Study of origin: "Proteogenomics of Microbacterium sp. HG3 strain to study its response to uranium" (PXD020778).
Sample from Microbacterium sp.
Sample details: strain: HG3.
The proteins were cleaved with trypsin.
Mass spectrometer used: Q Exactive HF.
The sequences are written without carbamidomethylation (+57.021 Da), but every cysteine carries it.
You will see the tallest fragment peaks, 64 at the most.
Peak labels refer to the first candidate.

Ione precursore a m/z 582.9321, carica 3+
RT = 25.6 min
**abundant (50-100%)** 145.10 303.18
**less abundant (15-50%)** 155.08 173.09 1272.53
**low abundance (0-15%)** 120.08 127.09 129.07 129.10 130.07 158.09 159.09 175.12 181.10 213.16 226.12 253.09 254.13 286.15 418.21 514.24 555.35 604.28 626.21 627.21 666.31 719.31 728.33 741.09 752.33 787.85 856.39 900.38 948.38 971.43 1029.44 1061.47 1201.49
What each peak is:
175.12 y1 +R
303.18 y2 +Q
418.21 y3 +D
604.28 y4 +W
719.31 y5 +D
948.38 y8 +GGD
1061.47 y9 +L
666.31 y11++ +NR
752.33 y13++ +GD
787.85 y14++ +A
173.09 b2 +AT
158.09 y1-NH3
286.15 y2-NH3
155.08 b2-H2O
226.12 b3-H2O
145.10 a2
129.07 int AG
159.09 immonium W
Top candidate: ATAGDNRLGGDDWDQR [0.99]
Modifications: none; Formula: C70H107N25O28; Monoisotopic mass: 1745.7717 Da; Precursor mass error: +1.6 ppm; Bonds covered: 10 of 15; From protein: Chaperone protein DnaK (dnaK, A0A147F7I9); Position in protein: 196-211; Stretches of unproven order: A1-T2, G4-D5, N6-R7, G9-D11